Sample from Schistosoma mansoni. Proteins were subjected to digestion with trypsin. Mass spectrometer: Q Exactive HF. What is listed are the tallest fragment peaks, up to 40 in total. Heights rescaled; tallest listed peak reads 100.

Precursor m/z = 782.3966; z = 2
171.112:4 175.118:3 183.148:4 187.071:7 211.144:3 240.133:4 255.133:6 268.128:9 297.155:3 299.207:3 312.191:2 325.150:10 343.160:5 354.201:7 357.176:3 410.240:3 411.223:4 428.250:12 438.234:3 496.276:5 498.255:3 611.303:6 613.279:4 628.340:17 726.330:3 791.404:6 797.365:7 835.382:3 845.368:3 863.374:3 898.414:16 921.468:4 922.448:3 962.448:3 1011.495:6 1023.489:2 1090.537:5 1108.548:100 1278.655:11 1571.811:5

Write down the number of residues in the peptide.
Residue count: 15.

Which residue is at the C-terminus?
Lysine [K].

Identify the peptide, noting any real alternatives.
EGVGLPLTADDSYVK
Assignment confidence: 0.99

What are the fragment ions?
m/z 171.112: int(GL)
m/z 183.148: int(LP-CO)
m/z 187.071: b2
m/z 211.144: int(LP)
m/z 268.128: b3-H2O
m/z 312.191: int(PLT)
m/z 325.150: b4-H2O
m/z 343.160: b4
m/z 438.234: b5-H2O
m/z 496.276: y4
m/z 498.255: int(PLTAD)
m/z 611.303: y5
m/z 613.279: int(PLTADD)
m/z 726.330: y6
m/z 797.365: y7
m/z 898.414: y8
m/z 1011.495: y9
m/z 1090.537: y10-H2O
m/z 1108.548: y10
m/z 1278.655: y12